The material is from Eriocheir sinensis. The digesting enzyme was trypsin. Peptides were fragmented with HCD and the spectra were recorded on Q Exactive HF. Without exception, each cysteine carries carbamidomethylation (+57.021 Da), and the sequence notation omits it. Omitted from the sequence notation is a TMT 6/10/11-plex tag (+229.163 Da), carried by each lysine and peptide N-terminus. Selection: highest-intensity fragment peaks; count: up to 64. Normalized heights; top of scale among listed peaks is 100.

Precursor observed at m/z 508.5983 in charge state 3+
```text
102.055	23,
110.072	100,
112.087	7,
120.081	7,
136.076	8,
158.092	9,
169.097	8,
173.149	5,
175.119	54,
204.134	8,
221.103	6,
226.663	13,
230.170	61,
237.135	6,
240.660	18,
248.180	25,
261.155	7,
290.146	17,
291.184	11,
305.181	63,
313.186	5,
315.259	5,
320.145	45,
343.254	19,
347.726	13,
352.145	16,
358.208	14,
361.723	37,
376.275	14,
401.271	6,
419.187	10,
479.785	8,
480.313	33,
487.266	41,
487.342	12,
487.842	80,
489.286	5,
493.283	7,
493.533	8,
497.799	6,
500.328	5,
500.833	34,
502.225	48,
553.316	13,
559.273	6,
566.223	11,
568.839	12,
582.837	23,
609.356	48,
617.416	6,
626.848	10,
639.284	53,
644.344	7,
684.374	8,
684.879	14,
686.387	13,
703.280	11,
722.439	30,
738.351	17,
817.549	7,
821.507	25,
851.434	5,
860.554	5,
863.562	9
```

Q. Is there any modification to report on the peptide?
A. Yes: oxidation on M7.

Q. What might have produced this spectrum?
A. IHELVHM[Oxidation]EDR, probability 99%

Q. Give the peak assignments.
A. {"102.055": "E immonium", "110.072": "H immonium", "112.087": "R-NH3 immonium", "158.092": "y1-NH3", "175.119": "y1", "230.170": "tag ion", "237.135": "int. VH", "240.660": "b2++", "290.146": "y2", "305.181": "b3++", "315.259": "a1", "320.145": "y5-CH4SO++", "343.254": "b1", "352.145": "y5++", "361.723": "b4++", "419.187": "y3", "479.785": "b6++", "480.313": "b2", "487.266": "prec-CH4SO+++", "502.225": "y4-CH4SO", "566.223": "y4", "609.356": "b3", "639.284": "y5-CH4SO", "703.280": "y5", "722.439": "b4", "738.351": "y6-CH4SO", "821.507": "b5", "851.434": "y7-CH4SO"}

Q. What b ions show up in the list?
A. b1, b2, b3, b4, b5 and b6.

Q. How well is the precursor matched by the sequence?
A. The error is -2.2 ppm relative to the theoretical m/z of 508.5994.

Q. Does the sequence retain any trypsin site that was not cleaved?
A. None.